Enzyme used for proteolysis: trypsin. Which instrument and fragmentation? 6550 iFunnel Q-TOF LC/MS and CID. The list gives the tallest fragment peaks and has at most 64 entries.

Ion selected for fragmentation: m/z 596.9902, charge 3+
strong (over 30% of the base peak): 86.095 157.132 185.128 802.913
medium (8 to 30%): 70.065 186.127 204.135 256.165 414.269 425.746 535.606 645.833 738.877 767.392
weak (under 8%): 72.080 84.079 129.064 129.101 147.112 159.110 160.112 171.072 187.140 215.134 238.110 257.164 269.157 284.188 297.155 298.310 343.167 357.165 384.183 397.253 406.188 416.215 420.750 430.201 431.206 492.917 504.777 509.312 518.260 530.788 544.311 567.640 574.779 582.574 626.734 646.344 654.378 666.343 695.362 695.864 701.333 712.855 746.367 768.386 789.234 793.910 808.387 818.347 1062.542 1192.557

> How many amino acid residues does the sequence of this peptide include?
The peptide has 17 residues.

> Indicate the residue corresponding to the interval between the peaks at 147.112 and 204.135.
The residue matching the gap of 57.023 is glycine (G), residue mass 57.021.

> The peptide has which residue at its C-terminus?
That is lysine (K).

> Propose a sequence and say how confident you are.
ALAGSVDIDFEKEPIGK
Est. probability: 0.90

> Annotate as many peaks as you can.
147.11 y1, 204.14 y2, 159.11 y3^2, 414.27 y4, 1062.54 y9, 645.83 y11^2, 695.36 y12^2, 738.88 y13^2, 767.39 y14^2, 802.91 y15^2, 535.61 y15^3, 185.13 b2, 256.17 b3, 129.10 y1-H2O, 654.38 y6-NH3, 793.91 y15-H2O^2, 157.13 a2, 129.06 int. AG, 70.07 Imm-P, 72.08 Imm-V, 86.10 Imm-L/I, 695.86 y12^2 iso1